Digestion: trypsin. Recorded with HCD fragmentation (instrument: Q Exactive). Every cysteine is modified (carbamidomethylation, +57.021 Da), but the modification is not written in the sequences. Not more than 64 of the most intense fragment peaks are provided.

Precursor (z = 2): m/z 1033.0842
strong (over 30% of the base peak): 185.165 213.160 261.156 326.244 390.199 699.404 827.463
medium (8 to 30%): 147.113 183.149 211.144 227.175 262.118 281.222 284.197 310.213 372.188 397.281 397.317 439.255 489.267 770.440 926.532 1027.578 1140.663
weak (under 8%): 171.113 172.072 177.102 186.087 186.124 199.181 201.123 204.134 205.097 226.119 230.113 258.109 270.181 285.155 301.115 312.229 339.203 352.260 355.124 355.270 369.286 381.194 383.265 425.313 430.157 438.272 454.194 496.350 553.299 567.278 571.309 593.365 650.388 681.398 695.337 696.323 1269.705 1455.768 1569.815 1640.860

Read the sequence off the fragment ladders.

The precursor has m/z 1033.0842 and charge 2+, which gives a neutral mass of 2064.154 Da.

The y ladder begins at 19.018 (water plus a proton) and is read from the C-terminus:
y1 147.113: +128.095 = K
y2 204.134: +57.021 = G
y3 261.156: +57.022 = G
y4 390.199: +129.043 = E
y5 489.267: +99.068 = V
y7 699.404: +210.137 = a gap consistent with L/I + P
y8 770.440: +71.036 = A
y9 827.463: +57.023 = G
y10 926.532: +99.069 = V
y11 1027.578: +101.046 = T
y12 1140.663: +113.085 = L/I
y13 1269.705: +129.042 = tentatively E
y? 1455.768: +186.063 = a gap consistent with W, or A + D, or E + G
y? 1569.815: +114.047 = N
y? 1640.860: +71.045 = A
Subtracting the last y ion from MH+: 424.30 = a stretch that the mass alone does not identify

For the b series, read from the N-terminus and start from a proton (1.007):
b2 213.160: +212.153 = a gap consistent with L/I + V
b3 326.244: +113.084 = L/I
b4 425.313: +99.069 = V
b5 496.350: +71.037 = A

So far the sequence reads [212.153]LVAN[186.063][129.042]LTVGA[210.137]VEGGK, with masses in place of the unread parts. L is written for L/I.

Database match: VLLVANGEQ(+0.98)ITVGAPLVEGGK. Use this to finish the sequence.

VL accounts for the 212.153 gap (calc. 212.152).
GE accounts for the 186.063 gap (calc. 186.064).
Q(+0.98) accounts for the 129.042 gap (calc. 129.043).
PL accounts for the 210.137 gap (calc. 210.137).
The peptide's calculated mass is 2064.147 Da.

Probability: 99%
Peaks accounted for: 147.113 y1; 171.113 internal-VA; 172.072 internal-NG; 183.149 internal-PL-28; 185.165 a2; 186.087 internal-AN; 186.124 y2-18; 199.181 internal-LL-28; 201.123 internal-TV; 204.134 y2; 211.144 internal-PL; 213.160 b2; 226.119 internal-GAP; 227.175 internal-LL; 261.156 y3; 284.197 internal-LVA; 285.155 internal-VAN; 301.115 internal-NGE; 310.213 internal-PLV; 326.244 b3; 339.203 internal-GAPL; 372.188 y4-18; 390.199 y4; 397.281 internal-LLVA; 397.317 a4; 425.313 b4; 430.157 internal-NGEQ(+0.98); 439.255 internal-PLVE; 489.267 y5; 496.350 b5; 553.299 internal-PLVEGG; 593.365 b6-17; 650.388 b7-17; 681.398 y7-18; 699.404 y7; 770.440 y8; 827.463 y9; 926.532 y10; 1027.578 y11; 1140.663 y12; 1269.705 y13; 1455.768 y15; 1569.815 y16; 1640.860 y17